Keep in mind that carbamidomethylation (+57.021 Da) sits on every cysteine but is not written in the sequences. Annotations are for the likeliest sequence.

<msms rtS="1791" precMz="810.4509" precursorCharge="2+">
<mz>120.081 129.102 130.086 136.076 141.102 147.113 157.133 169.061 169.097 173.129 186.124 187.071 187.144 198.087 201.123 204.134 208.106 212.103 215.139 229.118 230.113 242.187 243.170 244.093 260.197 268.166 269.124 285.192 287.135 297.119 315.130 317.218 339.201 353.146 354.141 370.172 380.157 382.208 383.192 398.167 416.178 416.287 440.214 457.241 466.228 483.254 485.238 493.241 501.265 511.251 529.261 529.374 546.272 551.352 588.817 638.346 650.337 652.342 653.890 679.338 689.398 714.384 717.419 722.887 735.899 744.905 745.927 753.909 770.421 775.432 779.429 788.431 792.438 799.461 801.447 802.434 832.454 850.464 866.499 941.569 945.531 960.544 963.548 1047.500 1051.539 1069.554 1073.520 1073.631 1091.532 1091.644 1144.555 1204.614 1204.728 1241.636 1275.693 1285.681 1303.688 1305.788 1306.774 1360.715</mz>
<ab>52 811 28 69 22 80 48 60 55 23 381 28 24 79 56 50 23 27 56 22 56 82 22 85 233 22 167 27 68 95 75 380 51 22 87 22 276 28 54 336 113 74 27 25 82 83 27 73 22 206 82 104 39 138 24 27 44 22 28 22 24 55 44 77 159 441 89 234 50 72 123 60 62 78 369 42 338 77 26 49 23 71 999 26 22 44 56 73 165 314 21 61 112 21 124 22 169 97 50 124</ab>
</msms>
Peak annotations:
260.197  y2+
317.218  y3+
416.287  y4+
529.374  y5+
866.499  y8+
963.548  y9+
1091.644  y10+
1204.728  y11+
717.419  y14++
745.927  y15++
187.071  b2+
244.093  b3+
315.130  b4+
416.178  b5+
529.261  b6+
1091.532  b11+
546.272  b11++
1204.614  b12+
1303.688  b13+
652.342  b13++
1360.715  b14+
744.905  b15++
242.187  y2-H2O+
243.170  y2-NH3+
945.531  y9-H2O+
1073.631  y10-H2O+
169.061  b2-H2O+
297.119  b4-H2O+
398.167  b5-H2O+
511.251  b6-H2O+
1073.520  b11-H2O+
1285.681  b13-H2O+
735.899  b15-H2O++
287.135  a4+
501.265  a6+
1275.693  a13+
801.447  prec-H2O++
173.129  internal SI-CO
186.124  internal GK
187.144  internal TL-CO
201.123  internal SI
212.103  internal GAT-H2O
215.139  internal TL
230.113  internal GAT
285.192  internal VGK
Sequence: EGGATLKPSIDLVGKI, carrying a sodium ion in place of a proton (+21.982 Da) at an undetermined site (very likely)
Neutral mass: 1618.887 Da

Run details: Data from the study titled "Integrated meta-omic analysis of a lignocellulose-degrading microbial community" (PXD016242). Experimental condition: organism: SEM1b microbial consortium (Ruminiclostridium thermocellum, Coprothermobacter proteolyticus, Methanothermobacter thermautotrophicus and others); material: cells from culture; medium: spruce cellulose medium; time: 13 h. The proteins had been digested by trypsin. Fragmentation by HCD; spectra measured on Q Exactive.